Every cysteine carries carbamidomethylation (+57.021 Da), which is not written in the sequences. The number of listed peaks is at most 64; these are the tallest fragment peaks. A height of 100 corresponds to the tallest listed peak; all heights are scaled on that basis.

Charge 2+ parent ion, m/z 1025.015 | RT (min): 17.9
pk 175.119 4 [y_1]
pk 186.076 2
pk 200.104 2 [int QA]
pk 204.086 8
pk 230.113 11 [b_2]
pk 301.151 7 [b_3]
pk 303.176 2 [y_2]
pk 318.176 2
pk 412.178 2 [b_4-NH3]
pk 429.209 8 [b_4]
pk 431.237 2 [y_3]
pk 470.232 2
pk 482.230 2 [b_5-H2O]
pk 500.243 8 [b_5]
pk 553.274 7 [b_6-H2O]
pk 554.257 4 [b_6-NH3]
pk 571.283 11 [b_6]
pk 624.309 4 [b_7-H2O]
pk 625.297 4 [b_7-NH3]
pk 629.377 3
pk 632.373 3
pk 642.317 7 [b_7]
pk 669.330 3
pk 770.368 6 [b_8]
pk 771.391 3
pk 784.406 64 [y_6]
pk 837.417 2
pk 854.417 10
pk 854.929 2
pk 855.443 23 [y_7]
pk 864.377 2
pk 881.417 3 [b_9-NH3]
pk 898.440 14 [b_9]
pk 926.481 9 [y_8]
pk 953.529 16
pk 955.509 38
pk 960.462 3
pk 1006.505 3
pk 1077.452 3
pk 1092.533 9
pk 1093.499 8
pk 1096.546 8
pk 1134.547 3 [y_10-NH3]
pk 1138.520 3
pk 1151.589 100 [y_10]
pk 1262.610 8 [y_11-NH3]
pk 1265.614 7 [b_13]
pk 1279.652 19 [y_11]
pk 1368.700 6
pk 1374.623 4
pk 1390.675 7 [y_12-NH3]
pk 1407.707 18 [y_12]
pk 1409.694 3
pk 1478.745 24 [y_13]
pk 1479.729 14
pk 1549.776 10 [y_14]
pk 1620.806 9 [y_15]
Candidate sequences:
- TQAQAAAQQPQAAPQQQQR 99%
Mods: none | Calculated mass: 2048.0148 Da | Share of listed intensity explained: 72% | Bonds covered: 14 of 18 | Stretches of unproven order: T1-Q2, P10-Q11, P14-Q16

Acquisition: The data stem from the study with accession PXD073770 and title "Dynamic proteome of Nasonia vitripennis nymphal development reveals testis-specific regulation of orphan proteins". The sample derives from Nasonia vitripennis. Peptides were generated by digestion with trypsin. Which instrument? Q Exactive HF.